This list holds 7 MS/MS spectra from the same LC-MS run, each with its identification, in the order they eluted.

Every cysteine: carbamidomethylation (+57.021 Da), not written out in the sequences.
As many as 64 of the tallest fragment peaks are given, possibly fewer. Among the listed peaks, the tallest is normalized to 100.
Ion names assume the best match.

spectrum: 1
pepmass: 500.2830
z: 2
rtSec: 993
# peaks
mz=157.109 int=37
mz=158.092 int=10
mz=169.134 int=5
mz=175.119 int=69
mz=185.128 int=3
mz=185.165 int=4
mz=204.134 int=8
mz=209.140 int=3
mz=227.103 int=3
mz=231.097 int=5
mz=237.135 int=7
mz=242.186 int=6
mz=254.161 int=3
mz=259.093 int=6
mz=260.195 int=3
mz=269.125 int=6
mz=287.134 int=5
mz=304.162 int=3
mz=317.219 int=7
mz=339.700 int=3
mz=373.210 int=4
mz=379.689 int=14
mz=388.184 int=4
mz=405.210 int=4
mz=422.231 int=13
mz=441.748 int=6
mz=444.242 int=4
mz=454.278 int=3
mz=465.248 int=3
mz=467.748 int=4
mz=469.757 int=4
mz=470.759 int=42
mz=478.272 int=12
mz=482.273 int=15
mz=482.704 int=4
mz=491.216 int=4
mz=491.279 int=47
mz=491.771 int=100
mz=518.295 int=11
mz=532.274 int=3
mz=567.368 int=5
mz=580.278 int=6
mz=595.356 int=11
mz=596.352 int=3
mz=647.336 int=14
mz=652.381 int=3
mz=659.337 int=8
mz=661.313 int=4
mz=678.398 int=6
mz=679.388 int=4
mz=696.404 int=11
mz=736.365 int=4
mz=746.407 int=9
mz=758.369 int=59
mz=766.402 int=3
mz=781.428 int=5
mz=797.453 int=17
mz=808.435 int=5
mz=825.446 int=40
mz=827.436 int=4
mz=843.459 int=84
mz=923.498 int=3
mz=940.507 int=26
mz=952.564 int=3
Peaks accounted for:
175.119: y1 +R
304.162: y2 +E
405.210: y3 +T
518.295: y4 +I
647.336: y5 +E
746.407: y6 +V
843.459: y7 +P
422.231: y7^2
254.161: b2 +RP
482.273: b4 +VE
595.356: b5 +I
696.404: b6 +T
825.446: b7 +E
157.109: y1-H2O
158.092: y1-NH3
287.134: y2-NH3
388.184: y3-NH3
237.135: b2-NH3
465.248: b4-NH3
678.398: b6-H2O
339.700: b6-H2O^2
454.278: a4
797.453: a7
491.279: parent-H2O^2
491.771: parent-NH3^2
231.097: internal TE
Peptide call: RPVEITER
Probability correct: 99%
Molecular formula: C42H74N14O14

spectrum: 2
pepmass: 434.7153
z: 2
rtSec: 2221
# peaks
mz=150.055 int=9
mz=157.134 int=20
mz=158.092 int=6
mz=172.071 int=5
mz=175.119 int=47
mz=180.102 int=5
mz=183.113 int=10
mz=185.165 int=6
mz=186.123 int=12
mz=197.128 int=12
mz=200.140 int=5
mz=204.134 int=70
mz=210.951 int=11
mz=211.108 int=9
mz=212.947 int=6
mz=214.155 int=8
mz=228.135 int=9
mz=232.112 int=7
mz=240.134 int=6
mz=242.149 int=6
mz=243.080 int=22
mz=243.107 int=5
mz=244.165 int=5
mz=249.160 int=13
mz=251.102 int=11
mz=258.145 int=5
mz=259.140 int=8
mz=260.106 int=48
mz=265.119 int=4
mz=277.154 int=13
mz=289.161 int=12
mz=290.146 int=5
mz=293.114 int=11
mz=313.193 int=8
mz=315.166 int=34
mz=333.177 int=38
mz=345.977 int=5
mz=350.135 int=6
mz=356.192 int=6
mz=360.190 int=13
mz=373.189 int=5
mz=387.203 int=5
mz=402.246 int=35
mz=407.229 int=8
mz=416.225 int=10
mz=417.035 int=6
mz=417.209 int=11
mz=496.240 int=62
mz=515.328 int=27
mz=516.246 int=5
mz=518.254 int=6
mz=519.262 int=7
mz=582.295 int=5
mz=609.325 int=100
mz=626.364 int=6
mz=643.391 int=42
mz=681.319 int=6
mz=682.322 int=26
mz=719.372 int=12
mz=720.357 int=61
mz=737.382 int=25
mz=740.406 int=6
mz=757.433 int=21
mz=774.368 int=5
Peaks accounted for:
204.134: y2 +GK
333.177: y3 +E
496.240: y4 +Y
609.325: y5 +I
737.382: y6 +Q
260.106: b2 +MQ
373.189: b3 +I
186.123: y2-H2O
315.166: y3-H2O
719.372: y6-H2O
720.357: y6-NH3
360.190: y6-H2O^2
243.080: b2-NH3
232.112: a2
214.155: internal QI-CO
242.149: internal QI
249.160: internal IY-CO
265.119: internal YE-CO
277.154: internal IY
293.114: internal YE
350.135: internal YEG
Peptide call: MQIYEGK
Probability correct: 99%
Molecular formula: C38H61N9O12S

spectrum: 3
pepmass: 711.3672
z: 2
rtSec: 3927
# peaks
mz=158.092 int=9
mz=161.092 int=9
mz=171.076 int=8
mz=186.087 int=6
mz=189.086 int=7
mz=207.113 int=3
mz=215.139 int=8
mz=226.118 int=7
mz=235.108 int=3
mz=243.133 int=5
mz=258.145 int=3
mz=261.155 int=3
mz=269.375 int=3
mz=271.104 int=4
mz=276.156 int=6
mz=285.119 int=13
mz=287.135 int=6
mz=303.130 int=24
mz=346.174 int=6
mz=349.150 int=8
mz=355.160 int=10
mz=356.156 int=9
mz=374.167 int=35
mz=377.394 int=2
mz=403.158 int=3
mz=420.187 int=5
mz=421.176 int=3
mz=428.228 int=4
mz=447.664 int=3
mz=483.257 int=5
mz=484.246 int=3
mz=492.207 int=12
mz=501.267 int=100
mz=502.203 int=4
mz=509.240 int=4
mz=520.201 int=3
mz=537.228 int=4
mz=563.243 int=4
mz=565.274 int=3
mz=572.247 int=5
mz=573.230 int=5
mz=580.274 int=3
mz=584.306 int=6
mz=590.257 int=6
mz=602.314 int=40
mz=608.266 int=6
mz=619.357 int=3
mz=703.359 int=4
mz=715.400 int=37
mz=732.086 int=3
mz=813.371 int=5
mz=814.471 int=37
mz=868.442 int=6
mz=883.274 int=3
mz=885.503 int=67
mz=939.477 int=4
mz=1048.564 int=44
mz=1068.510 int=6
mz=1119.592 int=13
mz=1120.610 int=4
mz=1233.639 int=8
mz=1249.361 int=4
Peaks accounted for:
276.156: y2 +EK
501.267: y4 +PQ
602.314: y5 +T
715.400: y6 +I
814.471: y7 +V
885.503: y8 +A
1048.564: y9 +Y
1119.592: y10 +A
1233.639: y11 +N
189.086: b2 +ST
303.130: b3 +N
374.167: b4 +A
537.228: b5 +Y
608.266: b6 +A
258.145: y2-H2O
483.257: y4-H2O
484.246: y4-NH3
584.306: y5-H2O
171.076: b2-H2O
285.119: b3-H2O
356.156: b4-H2O
520.201: b5-NH3
590.257: b6-H2O
161.092: a2
346.174: a4
580.274: a6
158.092: internal NA-CO
186.087: internal NA
207.113: internal AY-CO
215.139: internal IT
226.118: internal PQ
235.108: internal AY
287.135: internal TNA
349.150: internal NAY
355.160: internal PQE
420.187: internal NAYA
Peptide call: STNAYAVITPQEK
Probability correct: 99%
Molecular formula: C62H100N16O22

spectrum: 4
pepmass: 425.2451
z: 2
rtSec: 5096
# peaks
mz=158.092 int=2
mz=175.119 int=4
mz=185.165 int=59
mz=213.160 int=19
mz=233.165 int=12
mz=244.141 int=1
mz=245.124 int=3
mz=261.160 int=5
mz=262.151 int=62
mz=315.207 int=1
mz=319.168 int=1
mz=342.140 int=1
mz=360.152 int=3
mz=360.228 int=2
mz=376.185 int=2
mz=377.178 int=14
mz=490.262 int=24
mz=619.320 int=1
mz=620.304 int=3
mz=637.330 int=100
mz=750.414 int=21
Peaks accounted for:
175.119: y1 +R
262.151: y2 +S
377.178: y3 +D
490.262: y4 +L
637.330: y5 +F
319.168: y5^2
750.414: y6 +L
213.160: b2 +VL
360.228: b3 +F
158.092: y1-NH3
244.141: y2-H2O
245.124: y2-NH3
360.152: y3-NH3
619.320: y5-H2O
620.304: y5-NH3
185.165: a2
233.165: internal LF-CO
261.160: internal LF
376.185: internal FLD
Peptide call: VLFLDSR
Probability correct: 99%
Molecular formula: C39H64N10O11

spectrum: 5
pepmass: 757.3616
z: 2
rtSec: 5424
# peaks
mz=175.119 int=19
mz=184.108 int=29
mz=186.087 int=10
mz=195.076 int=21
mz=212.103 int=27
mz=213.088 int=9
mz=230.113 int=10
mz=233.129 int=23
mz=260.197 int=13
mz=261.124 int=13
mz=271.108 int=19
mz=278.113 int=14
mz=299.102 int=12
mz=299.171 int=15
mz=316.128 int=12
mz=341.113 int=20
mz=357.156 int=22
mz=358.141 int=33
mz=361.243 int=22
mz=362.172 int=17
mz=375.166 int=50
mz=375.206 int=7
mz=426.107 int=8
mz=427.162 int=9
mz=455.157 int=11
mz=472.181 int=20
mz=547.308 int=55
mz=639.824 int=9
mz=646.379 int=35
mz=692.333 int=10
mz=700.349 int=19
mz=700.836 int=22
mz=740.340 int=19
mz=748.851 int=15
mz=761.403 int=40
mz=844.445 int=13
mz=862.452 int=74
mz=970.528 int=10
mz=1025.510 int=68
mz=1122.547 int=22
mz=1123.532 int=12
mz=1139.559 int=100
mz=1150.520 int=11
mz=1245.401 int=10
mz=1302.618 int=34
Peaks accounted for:
260.197: y2 +LK
361.243: y3 +T
547.308: y5 +GE
646.379: y6 +V
761.403: y7 +D
862.452: y8 +T
1025.510: y9 +Y
1139.559: y10 +N
1302.618: y11 +Y
212.103: b2 +NP
375.166: b3 +Y
844.445: y8-H2O
195.076: b2-NH3
357.156: b3-H2O
358.141: b3-NH3
472.181: b4-NH3
184.108: a2
748.851: parent-NH3^2
233.129: internal PY-CO
261.124: internal PY
278.113: internal YN
Peptide call: NPYNYTDVGETLK
Probability correct: 99%
Molecular formula: C67H100N16O24

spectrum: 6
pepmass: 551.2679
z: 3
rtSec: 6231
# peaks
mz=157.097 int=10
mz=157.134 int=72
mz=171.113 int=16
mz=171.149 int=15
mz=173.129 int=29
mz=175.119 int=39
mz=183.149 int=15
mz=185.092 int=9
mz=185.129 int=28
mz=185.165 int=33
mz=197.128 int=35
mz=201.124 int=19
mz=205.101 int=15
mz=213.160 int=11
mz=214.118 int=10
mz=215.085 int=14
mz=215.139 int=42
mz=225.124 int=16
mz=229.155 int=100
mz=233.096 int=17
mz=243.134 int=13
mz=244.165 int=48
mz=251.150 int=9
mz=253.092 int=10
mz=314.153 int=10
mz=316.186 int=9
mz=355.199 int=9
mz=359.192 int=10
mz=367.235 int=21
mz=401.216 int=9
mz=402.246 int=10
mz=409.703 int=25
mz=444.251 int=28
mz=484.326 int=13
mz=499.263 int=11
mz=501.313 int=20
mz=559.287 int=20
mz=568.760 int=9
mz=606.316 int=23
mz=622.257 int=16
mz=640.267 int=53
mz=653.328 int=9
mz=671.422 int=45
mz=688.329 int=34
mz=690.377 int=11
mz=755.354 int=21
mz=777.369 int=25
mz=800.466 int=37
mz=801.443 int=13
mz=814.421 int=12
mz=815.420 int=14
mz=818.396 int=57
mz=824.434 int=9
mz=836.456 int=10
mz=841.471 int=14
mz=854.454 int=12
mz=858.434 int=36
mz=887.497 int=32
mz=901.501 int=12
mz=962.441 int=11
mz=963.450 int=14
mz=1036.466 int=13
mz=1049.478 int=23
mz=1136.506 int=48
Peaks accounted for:
175.119: y1 +R
606.316: y4 +FFH
818.396: y6 +PD
409.703: y6^2
962.441: y8 +GS
1049.478: y9 +S
1136.506: y10 +S
568.760: y10^2
185.129: b2 +AI
157.134: a2
Peptide call: AIMTVSSGSPDFFHR
Probability correct: 99%
Molecular formula: C73H110N20O22S

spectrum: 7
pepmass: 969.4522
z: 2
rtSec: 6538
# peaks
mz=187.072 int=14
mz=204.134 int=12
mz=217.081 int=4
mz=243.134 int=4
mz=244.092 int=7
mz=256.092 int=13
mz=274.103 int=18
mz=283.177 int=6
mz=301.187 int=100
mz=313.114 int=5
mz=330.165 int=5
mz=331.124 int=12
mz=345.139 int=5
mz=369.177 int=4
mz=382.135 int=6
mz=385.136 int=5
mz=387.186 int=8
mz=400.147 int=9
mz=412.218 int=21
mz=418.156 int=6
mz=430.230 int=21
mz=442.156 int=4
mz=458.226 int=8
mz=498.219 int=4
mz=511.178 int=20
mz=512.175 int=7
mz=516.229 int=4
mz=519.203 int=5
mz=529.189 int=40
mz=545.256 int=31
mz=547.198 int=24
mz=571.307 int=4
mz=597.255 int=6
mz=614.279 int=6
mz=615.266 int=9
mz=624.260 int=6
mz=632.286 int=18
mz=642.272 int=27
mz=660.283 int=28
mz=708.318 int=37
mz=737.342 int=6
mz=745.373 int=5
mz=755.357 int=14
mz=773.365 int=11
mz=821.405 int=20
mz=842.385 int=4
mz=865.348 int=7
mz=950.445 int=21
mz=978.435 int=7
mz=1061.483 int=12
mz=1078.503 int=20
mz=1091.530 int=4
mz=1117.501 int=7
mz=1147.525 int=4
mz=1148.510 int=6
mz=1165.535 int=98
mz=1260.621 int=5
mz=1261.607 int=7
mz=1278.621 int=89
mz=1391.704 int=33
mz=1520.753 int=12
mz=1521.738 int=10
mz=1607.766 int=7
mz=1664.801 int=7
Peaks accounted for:
204.134: y2 +GK
301.187: y3 +P
430.230: y4 +E
545.256: y5 +D
708.318: y6 +Y
821.405: y7 +L
950.445: y8 +E
1078.503: y9 +Q
1165.535: y10 +S
1278.621: y11 +L
1391.704: y12 +I
1520.753: y13 +E
1607.766: y14 +S
1664.801: y15 +G
274.103: b3 +SGE
331.124: b4 +G
418.156: b5 +S
547.198: b6 +E
660.283: b7 +I
773.365: b8 +L
1117.501: b11 +SQE
283.177: y3-H2O
412.218: y4-H2O
1061.483: y9-NH3
1147.525: y10-H2O
1148.510: y10-NH3
256.092: b3-H2O
313.114: b4-H2O
400.147: b5-H2O
529.189: b6-H2O
642.272: b7-H2O
755.357: b8-H2O
842.385: b9-H2O
519.203: a6
632.286: a7
745.373: a8
187.072: internal GE
217.081: internal SE
243.134: internal EI
244.092: internal GEG
330.165: internal SEI
345.139: internal SQE
387.186: internal GSEI
458.226: internal LSQE
Peptide call: SGEGSEILSQELYDEPGK
Probability correct: 99%
Molecular formula: C82H128N20O34

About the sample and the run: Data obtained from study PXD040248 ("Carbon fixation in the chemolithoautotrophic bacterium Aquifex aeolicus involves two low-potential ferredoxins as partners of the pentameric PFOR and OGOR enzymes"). The sample comes from Aquifex aeolicus. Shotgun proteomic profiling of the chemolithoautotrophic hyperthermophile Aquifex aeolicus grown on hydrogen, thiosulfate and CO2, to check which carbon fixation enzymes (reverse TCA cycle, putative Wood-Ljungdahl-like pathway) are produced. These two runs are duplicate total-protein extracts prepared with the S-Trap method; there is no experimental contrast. Peptides were produced with trypsin as the protease. Tandem mass spectra were obtained on Q Exactive by means of HCD fragmentation.